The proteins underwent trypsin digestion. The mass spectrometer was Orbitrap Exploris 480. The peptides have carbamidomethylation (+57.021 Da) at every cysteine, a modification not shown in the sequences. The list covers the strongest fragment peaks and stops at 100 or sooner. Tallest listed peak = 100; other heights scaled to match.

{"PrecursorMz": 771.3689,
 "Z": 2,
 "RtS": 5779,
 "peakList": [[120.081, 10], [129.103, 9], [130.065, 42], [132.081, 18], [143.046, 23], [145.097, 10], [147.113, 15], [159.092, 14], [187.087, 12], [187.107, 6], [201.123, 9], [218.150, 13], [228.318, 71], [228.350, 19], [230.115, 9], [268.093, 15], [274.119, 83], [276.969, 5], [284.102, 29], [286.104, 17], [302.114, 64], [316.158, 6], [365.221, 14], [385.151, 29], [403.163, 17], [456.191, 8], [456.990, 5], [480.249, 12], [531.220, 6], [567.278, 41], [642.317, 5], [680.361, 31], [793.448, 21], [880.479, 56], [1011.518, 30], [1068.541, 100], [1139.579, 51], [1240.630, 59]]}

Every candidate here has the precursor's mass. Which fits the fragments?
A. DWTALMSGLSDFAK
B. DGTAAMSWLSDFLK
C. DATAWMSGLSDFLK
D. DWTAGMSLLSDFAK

Best fit: D

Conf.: 0.99
Peak annotations:
120.081  imm F
129.103  y1-H2O
147.113  y1
159.092  imm W
201.123  y2-NH3
218.150  y2
230.115  internal TAG
274.119  a2
284.102  b2-H2O
302.114  b2
365.221  y3
385.151  b3-H2O
403.163  b3
456.191  b4-H2O
480.249  y4
531.220  b5
567.278  y5
680.361  y6
793.448  y7
880.479  y8
1011.518  y9
1068.541  y10
1139.579  y11
1240.630  y12